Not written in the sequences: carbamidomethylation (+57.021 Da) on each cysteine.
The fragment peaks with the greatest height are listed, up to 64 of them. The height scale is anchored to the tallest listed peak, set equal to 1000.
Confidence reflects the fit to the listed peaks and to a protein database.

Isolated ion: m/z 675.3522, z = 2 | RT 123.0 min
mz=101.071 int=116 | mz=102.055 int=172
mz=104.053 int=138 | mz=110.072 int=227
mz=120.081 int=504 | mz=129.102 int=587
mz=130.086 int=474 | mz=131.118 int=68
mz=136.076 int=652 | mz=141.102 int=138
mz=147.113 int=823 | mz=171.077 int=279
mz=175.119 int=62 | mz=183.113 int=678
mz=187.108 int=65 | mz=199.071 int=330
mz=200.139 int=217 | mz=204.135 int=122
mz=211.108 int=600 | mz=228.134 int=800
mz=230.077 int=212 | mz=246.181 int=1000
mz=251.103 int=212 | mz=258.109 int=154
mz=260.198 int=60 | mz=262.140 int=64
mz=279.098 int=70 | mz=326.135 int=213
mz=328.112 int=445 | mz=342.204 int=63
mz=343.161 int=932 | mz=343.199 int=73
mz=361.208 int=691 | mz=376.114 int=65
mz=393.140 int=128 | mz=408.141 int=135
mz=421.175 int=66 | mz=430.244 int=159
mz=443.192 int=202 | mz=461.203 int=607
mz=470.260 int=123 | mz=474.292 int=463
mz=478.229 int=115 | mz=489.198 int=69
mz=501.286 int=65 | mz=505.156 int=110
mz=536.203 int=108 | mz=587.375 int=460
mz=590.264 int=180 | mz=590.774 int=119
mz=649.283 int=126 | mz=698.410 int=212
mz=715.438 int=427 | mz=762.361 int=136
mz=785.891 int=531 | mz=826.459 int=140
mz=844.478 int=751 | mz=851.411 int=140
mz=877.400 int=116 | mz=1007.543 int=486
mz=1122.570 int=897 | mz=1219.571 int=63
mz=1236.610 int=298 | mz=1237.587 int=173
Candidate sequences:
  LNDYEQLLDVK, probability 0.99
Theoretical neutral mass: 1348.6874 Da; Precursor error: +1.8 ppm; Explained intensity: 67%; Bonds covered: 10 of 10; Organism: Homo sapiens; Stretches of unproven order: none
Fragment assignments: 246.181 = y2, 343.161 = b3, 1122.570 = y9, 147.113 = y1, 228.134 = b2, 844.478 = y7, 361.208 = y3, 136.076 = Imm-Y, 211.108 = b2-NH3, 129.102 = y1-H2O, 1007.543 = y8, 130.086 = y1-NH3, 474.292 = y4, 587.375 = y5, 715.438 = y6, 1236.610 = y10, 200.139 = a2, 326.135 = b3-NH3, 251.103 = int. DY-CO, 698.410 = y6-NH3, 230.077 = int. ND, 102.055 = Imm-E, 258.109 = int. EQ, 826.459 = y7-H2O, 408.141 = int. DYE, 393.140 = int. NDY, 470.260 = int. QLLD, 101.071 = Imm-Q, 536.203 = int. DYEQ, 343.199 = y3-H2O, 279.098 = int. DY, 489.198 = b4-NH3, 342.204 = int. LLD

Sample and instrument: Sample source (organism): Homo sapiens. Sample details: material: peripheral blood mononuclear cell nuclear extract; treatment: none (nuclear proteome); extract: nuclear extract, FASP digest; method: label-free, SAX fractionation; fraction: SAX pH 3. The method of fragmentation was HCD.